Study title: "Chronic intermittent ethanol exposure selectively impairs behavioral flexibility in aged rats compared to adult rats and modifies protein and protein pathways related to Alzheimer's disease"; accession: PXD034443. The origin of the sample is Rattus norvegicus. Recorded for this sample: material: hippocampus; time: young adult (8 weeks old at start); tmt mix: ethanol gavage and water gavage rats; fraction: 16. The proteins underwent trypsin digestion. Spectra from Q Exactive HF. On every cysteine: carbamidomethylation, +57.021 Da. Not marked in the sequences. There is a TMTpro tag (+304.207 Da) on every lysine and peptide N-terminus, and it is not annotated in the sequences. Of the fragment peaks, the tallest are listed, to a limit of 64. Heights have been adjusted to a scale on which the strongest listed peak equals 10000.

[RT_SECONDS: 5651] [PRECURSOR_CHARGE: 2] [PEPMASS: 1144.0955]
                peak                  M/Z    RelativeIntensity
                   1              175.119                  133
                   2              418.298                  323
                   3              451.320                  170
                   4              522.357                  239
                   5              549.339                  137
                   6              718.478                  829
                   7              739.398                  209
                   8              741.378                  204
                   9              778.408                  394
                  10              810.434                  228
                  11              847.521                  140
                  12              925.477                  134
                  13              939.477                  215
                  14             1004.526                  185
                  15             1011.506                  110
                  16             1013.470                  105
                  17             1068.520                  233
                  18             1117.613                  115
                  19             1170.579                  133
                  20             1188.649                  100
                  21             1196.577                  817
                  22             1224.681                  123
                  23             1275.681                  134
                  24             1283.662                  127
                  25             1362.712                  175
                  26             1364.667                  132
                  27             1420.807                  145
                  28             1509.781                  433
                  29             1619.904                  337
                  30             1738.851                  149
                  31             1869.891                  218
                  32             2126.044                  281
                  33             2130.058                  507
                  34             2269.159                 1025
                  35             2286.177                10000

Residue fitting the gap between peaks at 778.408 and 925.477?
The observed gap, 147.069, agrees with the residue mass of phenylalanine (F), 147.068.

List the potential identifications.
LMNDFSSALNNFQVVQR, 99%

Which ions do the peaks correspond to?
{"175.119": "y1", "1004.526": "y8", "1117.613": "y9", "1188.649": "y10", "1275.681": "y11", "1362.712": "y12", "1509.781": "y13", "1738.851": "y15", "1869.891": "y16", "418.298": "b1", "549.339": "b2", "778.408": "b4", "925.477": "b5", "1170.579": "b8", "1283.662": "b9"}

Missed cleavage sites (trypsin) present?
Zero.